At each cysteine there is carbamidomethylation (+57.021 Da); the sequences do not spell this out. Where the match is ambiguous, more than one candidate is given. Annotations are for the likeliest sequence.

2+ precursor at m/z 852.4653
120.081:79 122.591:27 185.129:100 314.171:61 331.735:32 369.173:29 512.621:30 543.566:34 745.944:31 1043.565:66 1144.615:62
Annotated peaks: imm(F) 120.081 | b2 185.129 | b3 314.171 | y8 1043.565 | y9 1144.615
Proposed peptides:
* IAEFVTPQMLQWLK: good, 90%
Monoisotopic mass: 1702.9116 Da
Observed mass: 1702.916 Da

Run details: The proteins were cleaved with trypsin. Measurements were performed with Orbitrap Fusion as the instrument. Multiply charged fragments may be listed at their singly charged m/z, since the data were charge-deconvoluted.